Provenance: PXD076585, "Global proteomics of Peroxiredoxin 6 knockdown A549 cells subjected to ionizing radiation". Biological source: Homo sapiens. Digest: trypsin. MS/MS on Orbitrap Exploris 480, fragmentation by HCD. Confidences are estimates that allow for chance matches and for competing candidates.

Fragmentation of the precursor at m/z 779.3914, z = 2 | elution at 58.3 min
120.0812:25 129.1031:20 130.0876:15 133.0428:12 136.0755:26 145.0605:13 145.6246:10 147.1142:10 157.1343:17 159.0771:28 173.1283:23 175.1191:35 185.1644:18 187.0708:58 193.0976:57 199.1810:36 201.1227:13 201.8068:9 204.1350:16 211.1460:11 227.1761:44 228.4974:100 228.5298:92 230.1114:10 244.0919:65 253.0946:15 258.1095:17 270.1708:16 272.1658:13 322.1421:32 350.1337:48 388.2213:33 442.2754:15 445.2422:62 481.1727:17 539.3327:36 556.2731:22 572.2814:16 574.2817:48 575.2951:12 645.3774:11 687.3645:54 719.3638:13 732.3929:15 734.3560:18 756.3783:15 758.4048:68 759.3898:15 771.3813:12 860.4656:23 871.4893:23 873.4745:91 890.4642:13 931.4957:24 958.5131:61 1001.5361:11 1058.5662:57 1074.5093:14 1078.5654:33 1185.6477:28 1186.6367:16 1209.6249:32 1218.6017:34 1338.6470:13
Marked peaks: y1 +K(cam) 204.14 | y3 +PS 388.22 | y4 +G 445.24 | y5 +E 574.28 | y6 +I 687.36 | y7 +A 758.40 | y8 +L 871.49 | y9 +S 958.51 | y12 +GGL 1185.65 | b2 +DA 187.07 | b3 +G 244.09 | y5-H2O 556.27 | a2 159.08 | int(AGE) 258.11
Candidate: DAGEGGLSLAIEGPSK(cam), probability 0.30 or DAGEGGLSLAIE(cam)GPSK, probability 0.15
Positional isomers that this scan does not fully resolve.
Observed mass: 1556.768 Da